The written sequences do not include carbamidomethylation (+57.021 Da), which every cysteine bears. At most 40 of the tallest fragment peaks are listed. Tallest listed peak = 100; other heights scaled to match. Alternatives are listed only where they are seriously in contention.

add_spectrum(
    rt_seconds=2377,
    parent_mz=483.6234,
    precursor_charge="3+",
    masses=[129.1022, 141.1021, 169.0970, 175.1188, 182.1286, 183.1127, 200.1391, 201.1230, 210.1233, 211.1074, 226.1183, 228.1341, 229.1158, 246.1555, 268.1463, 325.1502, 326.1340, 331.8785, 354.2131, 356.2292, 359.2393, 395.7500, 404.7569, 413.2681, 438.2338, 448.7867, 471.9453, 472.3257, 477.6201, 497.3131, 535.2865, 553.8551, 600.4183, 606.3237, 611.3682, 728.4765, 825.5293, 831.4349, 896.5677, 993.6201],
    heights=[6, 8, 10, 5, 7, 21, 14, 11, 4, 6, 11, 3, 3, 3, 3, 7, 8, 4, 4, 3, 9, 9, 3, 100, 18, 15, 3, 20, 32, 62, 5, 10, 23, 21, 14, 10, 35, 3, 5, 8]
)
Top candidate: QVDLPAPQKLLAR, 99%
Mods: none | Chemical formula: C65H113N19O18 | Calculated monoisotopic mass: 1447.8511 Da | Bonds covered: 11 of 12 | Order taken from the database: Q1-V2
Assigned peaks: 175.1188 -> y1; 246.1555 -> y2; 359.2393 -> y3; 472.3257 -> y4; 600.4183 -> y5; 728.4765 -> y6; 825.5293 -> y7; 413.2681 -> y7²⁺; 896.5677 -> y8; 448.7867 -> y8²⁺; 993.6201 -> y9; 497.3131 -> y9²⁺; 553.8551 -> y10²⁺; 611.3682 -> y11²⁺; 228.1341 -> b2; 356.2292 -> y6-NH3²⁺; 404.7569 -> y7-NH3²⁺; 210.1233 -> b2-H2O; 211.1074 -> b2-NH3; 325.1502 -> b3-H2O; 326.1340 -> b3-NH3; 438.2338 -> b4-H2O; 535.2865 -> b5-H2O; 606.3237 -> b6-H2O; 831.4349 -> b8-H2O; 200.1391 -> a2; 477.6201 -> parent-H2O³⁺; 141.1021 -> internal PA-CO; 169.0970 -> internal PA; 201.1230 -> internal DL-CO; 226.1183 -> internal PQ; 229.1158 -> internal DL; 354.2131 -> internal PQK

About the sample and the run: Recorded for this sample: run type: standard. Spectra were acquired by HCD fragmentation. The sample consists of synthetic peptides.